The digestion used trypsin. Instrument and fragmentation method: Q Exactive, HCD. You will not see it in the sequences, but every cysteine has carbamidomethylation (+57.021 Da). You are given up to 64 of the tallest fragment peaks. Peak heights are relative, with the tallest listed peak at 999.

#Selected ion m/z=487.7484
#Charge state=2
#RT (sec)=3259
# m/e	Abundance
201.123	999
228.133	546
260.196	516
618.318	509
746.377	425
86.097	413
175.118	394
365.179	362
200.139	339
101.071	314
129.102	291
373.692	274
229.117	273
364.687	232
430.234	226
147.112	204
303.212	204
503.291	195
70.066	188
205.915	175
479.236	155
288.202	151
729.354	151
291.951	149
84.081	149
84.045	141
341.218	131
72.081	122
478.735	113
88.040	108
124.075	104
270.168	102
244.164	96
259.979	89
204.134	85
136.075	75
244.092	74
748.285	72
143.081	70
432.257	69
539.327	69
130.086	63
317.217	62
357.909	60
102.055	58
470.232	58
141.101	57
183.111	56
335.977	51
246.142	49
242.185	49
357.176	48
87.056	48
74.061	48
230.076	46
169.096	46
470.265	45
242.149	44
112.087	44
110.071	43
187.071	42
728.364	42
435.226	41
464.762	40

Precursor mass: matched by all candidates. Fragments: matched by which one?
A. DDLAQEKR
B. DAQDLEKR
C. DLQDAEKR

C = DLQDAEKR. Count the b and y ions that match: 4 for A, 5 for B and 10 for C.

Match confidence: secure, 99%
What each peak is: 84.045: imm. E-H2O | 84.081: imm. K-NH3 | 86.097: imm. L/I | 88.040: a1 | 101.071: imm. Q | 102.055: imm. E | 112.087: imm. R-NH3 | 175.118: y1 | 187.071: int. DA | 201.123: a2 | 229.117: b2 | 242.149: int. LQ | 244.092: int. QD | 303.212: y2 | 357.176: b3 | 364.687: y6-H2O^2+ | 365.179: y6-NH3^2+ | 373.692: y6^2+ | 430.234: y7^2+ | 432.257: y3 | 479.236: precursor-NH3^2+ | 503.291: y4 | 618.318: y5 | 728.364: y6-H2O | 729.354: y6-NH3 | 746.377: y6